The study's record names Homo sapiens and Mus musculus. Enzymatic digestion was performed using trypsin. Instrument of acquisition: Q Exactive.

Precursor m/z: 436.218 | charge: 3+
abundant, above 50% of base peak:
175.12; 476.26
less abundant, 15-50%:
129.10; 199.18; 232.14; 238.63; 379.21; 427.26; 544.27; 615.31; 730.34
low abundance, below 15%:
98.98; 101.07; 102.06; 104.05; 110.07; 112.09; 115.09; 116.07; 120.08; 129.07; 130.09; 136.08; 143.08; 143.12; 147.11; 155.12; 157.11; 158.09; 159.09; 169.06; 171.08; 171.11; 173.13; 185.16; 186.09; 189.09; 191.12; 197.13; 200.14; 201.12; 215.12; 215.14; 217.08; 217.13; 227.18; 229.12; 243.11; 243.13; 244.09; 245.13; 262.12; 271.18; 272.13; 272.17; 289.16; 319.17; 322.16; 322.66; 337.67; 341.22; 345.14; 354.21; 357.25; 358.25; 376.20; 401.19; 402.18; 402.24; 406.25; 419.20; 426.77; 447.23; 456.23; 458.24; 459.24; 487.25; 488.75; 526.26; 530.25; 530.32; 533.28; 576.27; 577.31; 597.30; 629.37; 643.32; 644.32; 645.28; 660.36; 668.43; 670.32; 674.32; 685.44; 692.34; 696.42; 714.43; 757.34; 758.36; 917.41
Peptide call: KAATDGADTPFGR (99%)
Cleavages seen: 10 of 12
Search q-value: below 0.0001
Organism: Homo sapiens
Peak identities: 101.07 internal GA-28, 112.09 R-17 immonium, 115.09 internal AA-28, 120.08 F immonium, 129.07 internal GA, 143.08 internal AA, 157.11 y1-18, 158.09 y1-17, 175.12 y1, 189.09 internal TD-28, 200.14 b2, 215.12 y2-17, 217.08 internal TD, 217.13 internal PF-28, 232.14 y2, 238.63 y4^2, 244.09 internal DGA, 245.13 internal PF, 271.18 b3, 289.16 y5^2, 337.67 y6-18^2, 345.14 internal ATDG, 354.21 b4-18, 379.21 y3, 459.24 y4-17, 476.26 y4, 487.25 b5, 526.26 b6-18, 544.27 b6, 577.31 y5, 597.30 b7-18, 615.31 b7, 674.32 y6-18, 692.34 y6, 730.34 b8, 917.41 y9-18